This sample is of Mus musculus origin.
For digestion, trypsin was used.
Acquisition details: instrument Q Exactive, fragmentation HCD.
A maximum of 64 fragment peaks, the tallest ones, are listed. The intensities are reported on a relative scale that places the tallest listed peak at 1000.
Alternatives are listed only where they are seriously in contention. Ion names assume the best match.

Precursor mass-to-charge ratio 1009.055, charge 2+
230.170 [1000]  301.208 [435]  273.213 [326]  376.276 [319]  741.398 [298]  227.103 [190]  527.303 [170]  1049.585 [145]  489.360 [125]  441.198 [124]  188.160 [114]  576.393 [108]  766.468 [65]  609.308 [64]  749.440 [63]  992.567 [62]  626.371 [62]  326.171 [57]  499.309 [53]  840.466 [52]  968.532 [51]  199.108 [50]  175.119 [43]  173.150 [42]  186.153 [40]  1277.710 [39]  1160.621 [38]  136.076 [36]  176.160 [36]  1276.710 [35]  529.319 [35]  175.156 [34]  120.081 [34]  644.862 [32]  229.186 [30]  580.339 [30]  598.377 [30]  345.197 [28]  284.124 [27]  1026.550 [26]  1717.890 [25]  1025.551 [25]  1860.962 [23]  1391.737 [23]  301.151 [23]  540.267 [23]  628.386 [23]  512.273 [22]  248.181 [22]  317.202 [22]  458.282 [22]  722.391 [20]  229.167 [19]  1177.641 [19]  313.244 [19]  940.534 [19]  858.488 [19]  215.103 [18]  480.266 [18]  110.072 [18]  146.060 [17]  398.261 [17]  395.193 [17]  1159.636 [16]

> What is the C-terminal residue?
Lysine (K)

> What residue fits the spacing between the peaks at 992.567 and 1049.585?
With a residue mass of 57.021, glycine (G) matches the gap of 57.018.

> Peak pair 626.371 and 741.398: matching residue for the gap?
With a residue mass of 115.027, aspartate (D) matches the gap of 115.027.

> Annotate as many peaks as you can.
[(199.108, "int. PE-CO"), (215.103, "int. VD"), (227.103, "int. PE"), (230.170, "whole tag"), (273.213, "a_1+"), (284.124, "int. GPE"), (301.208, "b_1+"), (326.171, "int. PEV"), (376.276, "y_1+"), (398.261, "b_2+"), (441.198, "int. PEVD"), (489.360, "y_2+"), (499.309, "a_3+"), (527.303, "b_3+"), (540.267, "int. PEVDV"), (576.393, "y_3+"), (598.377, "a_4+"), (626.371, "b_4+"), (741.398, "b_5+"), (749.440, "y_4-NH3+"), (766.468, "y_4+"), (840.466, "b_6+"), (940.534, "a_7+"), (968.532, "b_7+"), (992.567, "y_6+"), (1025.551, "b_8+"), (1026.550, "b_8+ isotope"), (1049.585, "y_7+"), (1159.636, "y_8-H2O+"), (1160.621, "y_8-NH3+"), (1177.641, "y_8+"), (1276.710, "y_9+"), (1277.710, "y_9+ isotope"), (1391.737, "y_10+")]

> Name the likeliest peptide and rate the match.
1. [+229.1629]-APEVDVQGPEW[+3.9949]SLK[+229.1629] (very likely)